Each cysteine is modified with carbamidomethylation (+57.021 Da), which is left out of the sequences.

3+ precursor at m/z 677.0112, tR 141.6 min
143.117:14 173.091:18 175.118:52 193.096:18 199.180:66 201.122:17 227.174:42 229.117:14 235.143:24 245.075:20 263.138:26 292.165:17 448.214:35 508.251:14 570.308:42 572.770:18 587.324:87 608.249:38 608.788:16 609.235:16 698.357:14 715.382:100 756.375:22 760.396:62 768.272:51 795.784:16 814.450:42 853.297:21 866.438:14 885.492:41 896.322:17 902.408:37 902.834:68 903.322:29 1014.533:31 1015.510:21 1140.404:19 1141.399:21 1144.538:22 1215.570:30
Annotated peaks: 175.118 = y1 +R, 587.324 = y5, 715.382 = y6 +Q, 814.450 = y7 +V, 885.492 = y8 +A, 1014.533 = y9 +E, 902.408 = b8, 508.251 = b9++ +L, 1144.538 = b10 +E, 572.770 = b10++, 1215.570 = b11 +A, 698.357 = y6-NH3, 201.122 = int(DL-CO), 229.117 = int(DL)
Possible peptides:
- GRFPSQNDLEAVQGNIQR, high, 90%
PTMs: none; Chemical formula: C85H137N29O29; Calculated mass: 2028.0137 Da; Intensity explained: 41%; Precursor neutral mass: 2028.012 Da; Specificity: one end was not made by the enzyme; Order not shown by the fragments: G1-D8, G14-Q17

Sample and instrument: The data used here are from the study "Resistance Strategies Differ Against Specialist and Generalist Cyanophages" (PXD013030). Recorded for this sample: organism: Synechococcus; treatment: cyanophage infection. The protease here was trypsin. The instrument in this experiment was Q Exactive; ions were fragmented by HCD.